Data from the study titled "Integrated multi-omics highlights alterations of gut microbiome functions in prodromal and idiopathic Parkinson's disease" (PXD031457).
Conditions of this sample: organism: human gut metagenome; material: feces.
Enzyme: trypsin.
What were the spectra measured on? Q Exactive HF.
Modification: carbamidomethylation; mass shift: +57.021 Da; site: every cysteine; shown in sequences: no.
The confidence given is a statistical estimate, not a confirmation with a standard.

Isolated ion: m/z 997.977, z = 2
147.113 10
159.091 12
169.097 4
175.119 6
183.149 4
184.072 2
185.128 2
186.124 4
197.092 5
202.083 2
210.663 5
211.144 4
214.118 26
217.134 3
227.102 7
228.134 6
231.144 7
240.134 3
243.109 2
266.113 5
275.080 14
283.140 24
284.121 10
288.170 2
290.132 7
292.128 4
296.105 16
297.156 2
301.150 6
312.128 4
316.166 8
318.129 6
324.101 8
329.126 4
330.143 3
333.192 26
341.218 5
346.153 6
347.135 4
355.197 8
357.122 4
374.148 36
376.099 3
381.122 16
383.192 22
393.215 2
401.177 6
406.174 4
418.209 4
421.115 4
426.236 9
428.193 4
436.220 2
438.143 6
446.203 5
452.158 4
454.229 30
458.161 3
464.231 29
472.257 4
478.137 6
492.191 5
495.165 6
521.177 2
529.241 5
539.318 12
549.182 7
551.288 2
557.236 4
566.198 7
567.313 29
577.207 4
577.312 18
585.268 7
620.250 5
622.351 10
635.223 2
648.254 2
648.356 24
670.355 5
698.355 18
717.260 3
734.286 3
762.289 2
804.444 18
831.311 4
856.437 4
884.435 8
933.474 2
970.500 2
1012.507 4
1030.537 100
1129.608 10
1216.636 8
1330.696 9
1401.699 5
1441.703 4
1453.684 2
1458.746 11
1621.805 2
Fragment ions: 147.113 -> y1+ +K, 333.192 -> y2+ +W, 464.231 -> y3+ +M, 577.312 -> y4+ +I, 648.356 -> y5+ +A, 804.444 -> y7+ +GV, 933.474 -> y8+ +E, 1030.537 -> y9+ +P, 1129.608 -> y10+ +V, 1216.636 -> y11+ +S, 1330.696 -> y12+ +N, 1458.746 -> y14+ +GA, 1621.805 -> y15+ +Y, 214.118 -> b2+ +VN, 374.148 -> b3+ +C, 316.166 -> y2-NH3+, 1441.703 -> y14-NH3+, 197.092 -> b2-NH3+, 357.122 -> b3-NH3+, 577.207 -> b5-NH3+, 762.289 -> b7-NH3+, 186.124 -> a2+, 346.153 -> a3+, 184.072 -> int NS-H2O, 185.128 -> int AI, 202.083 -> int NS, 227.102 -> int PE, 228.134 -> int GVA, 243.109 -> int GAN, 266.113 -> int PEG-H2O, 275.080 -> int NC, 283.140 -> int NSV-H2O, 284.121 -> int PEG, 290.132 -> int MW-CO, 292.128 -> int YGA, 296.105 -> int CY-CO, 301.150 -> int NSV, 318.129 -> int MW, 324.101 -> int CY, 330.143 -> int GANS, 341.218 -> int GVAI, 381.122 -> int CYG, 383.192 -> int VPEG, 406.174 -> int YGAN, 438.143 -> int NCY, 452.158 -> int CYGA, 454.229 -> int PEGVA, 495.165 -> int NCYG, 567.313 -> int PEGVAI, 159.091 -> imm(W)
Best match: VNCYGANSVPEGVAIMWK 99%
Molecular formula: C88H135N23O26S2
Calculated mass: 1993.9390 Da
Observed mass: 1993.939 Da